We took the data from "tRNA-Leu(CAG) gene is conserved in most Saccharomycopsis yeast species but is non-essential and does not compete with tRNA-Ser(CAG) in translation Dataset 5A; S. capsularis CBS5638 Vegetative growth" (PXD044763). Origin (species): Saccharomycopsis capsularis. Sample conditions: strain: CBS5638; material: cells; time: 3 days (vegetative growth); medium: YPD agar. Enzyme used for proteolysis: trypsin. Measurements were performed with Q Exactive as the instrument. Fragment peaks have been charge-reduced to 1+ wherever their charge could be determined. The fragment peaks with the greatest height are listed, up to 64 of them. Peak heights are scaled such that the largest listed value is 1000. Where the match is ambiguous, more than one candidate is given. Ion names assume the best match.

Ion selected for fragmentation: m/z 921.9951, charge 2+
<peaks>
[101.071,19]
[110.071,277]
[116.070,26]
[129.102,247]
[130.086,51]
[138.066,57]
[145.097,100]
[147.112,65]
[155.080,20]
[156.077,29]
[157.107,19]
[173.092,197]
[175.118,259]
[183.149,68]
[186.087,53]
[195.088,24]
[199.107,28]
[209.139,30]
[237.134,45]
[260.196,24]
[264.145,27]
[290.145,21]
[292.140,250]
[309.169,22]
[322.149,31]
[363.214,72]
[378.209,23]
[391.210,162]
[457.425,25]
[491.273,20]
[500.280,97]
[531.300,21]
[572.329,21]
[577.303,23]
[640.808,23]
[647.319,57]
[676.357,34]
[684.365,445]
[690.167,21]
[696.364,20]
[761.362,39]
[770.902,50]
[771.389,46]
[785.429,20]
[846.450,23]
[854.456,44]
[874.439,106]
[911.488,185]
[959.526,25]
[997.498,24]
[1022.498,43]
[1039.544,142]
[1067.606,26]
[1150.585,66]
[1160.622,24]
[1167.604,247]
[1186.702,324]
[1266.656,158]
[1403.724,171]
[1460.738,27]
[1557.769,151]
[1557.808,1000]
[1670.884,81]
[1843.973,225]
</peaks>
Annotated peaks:
101.071,imm. Q
110.071,imm. H
145.097,a2
155.080,b2-H2O
157.107,y1-H2O
173.092,b2
175.118,y1
186.087,internal QG
195.088,internal GH
209.139,internal HV-CO
237.134,internal HV
290.145,y2
292.140,internal PGH
391.210,internal PGHV
500.280,y4
577.303,b6
647.319,internal PGHVQQ
684.365,y6
770.902,y15-NH3²⁺
854.456,y8
911.488,y9
1039.544,y10
1150.585,y11-NH3
1167.604,y11
1266.656,y12
1403.724,y13
1460.738,y14
1557.808,y15
1670.884,y16
Best hit: TAIPGHVQQGGIPSPIDR - 0.99
Modifications: none; Precursor mass error: +0.5 ppm; Intensity explained: 68%; Bonds covered: 13 of 17; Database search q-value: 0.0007; Source protein: ATP-dependent 6-phosphofructokinase (DASC09_037790, A0AAV5QP62); Location: 841-858; Precursor neutral mass: 1841.976 Da